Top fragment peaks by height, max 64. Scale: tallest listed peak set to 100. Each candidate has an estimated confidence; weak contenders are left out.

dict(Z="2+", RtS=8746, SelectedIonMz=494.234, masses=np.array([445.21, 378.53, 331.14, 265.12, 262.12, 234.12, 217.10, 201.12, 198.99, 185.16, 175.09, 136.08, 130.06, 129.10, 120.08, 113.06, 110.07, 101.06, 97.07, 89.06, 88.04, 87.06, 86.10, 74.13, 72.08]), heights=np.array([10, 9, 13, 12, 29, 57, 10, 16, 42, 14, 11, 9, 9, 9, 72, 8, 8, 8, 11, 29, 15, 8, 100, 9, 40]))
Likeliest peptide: NFSLFNM[Oxidation]V
Certainty: 90%
Other possibilities: nothing close
Molecular formula: C45H66N10O13S
Monoisotopic mass: 986.4532 Da
Matched intensity: 64%
Cleavages seen: 2 of 7
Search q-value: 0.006
Organism: Saccharomyces cerevisiae
Measured neutral mass: 986.453 Da
Peak labels:
86.10: imm. L/I
120.08: imm. F
234.12: a2
72.08: imm. V
262.12: b2
201.12: y2-CH4SO
331.14: b3-H2O
265.12: y2
445.21: b4-NH3
87.06: a1

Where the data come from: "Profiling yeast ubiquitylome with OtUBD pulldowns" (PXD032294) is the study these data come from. Source species: Saccharomyces cerevisiae. Experimental condition: material: whole cell lysate, affinity pulldown eluate; medium: YPD; time: mid-exponential phase. Cleavage enzyme: trypsin. Data acquired on Q Exactive.